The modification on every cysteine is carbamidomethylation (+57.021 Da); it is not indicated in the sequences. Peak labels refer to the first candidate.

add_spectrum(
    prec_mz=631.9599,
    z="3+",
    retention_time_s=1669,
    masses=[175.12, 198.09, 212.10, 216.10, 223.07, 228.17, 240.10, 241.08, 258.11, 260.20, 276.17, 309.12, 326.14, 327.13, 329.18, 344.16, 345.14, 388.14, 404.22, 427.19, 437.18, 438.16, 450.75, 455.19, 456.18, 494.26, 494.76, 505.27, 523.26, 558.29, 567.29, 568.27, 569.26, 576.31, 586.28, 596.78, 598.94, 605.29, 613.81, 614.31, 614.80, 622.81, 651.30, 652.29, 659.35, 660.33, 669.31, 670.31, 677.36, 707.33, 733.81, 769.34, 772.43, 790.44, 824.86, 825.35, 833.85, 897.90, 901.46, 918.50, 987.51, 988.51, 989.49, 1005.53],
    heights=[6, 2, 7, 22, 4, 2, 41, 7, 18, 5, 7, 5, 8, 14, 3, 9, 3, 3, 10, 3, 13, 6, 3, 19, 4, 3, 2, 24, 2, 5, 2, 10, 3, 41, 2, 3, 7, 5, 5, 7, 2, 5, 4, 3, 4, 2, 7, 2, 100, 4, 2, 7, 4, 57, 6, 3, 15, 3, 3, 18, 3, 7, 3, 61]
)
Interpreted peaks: 260.20 [y2], 707.33 [y6], 733.81 [y12^2], 769.34 [y13^2], 833.85 [y14^2], 897.90 [y15^2], 598.94 [y15^3], 228.17 [b2], 824.86 [y14-H2O^2], 825.35 [y14-NH3^2]
Proposed sequence: VKEAEEEDEKCASELK - 0.90
PTMs: only the fixed ones
Formula: C77H128N20O33S
Calculated mass: 1892.8673 Da
Error: -5.0 ppm
Intensity explained: 8%
Protein match: Kinetochore protein NDC80 (Ndc80, G3HXF9)
Precursor neutral mass: 1892.858 Da
Further peaks fit a co-eluting peptide: EQSQLTATQTR (2+, m/z 631.82): 175.12 [y1], 258.11 [b2], 276.17 [y2], 404.22 [y3], 505.27 [y4], 576.31 [y5], 586.28 [b5], 677.36 [y6], 790.44 [y7], 918.50 [y8], 1005.53 [y9]

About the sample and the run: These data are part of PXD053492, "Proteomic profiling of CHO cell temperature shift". The sample was prepared from Cricetulus griseus. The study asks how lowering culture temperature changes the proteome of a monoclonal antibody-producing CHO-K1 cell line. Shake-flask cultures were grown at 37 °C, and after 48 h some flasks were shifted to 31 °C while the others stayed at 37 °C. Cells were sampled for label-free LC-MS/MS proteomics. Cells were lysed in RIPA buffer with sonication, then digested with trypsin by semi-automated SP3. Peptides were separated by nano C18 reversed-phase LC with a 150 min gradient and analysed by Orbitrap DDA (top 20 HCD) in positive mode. Sample conditions: strain: CHO-K1 (monoclonal antibody producing); material: cells; medium: SFM-II; treatment: 37 °C (no shift). Proteins were proteolysed with trypsin. Instrument = Orbitrap Eclipse; fragmentation = HCD.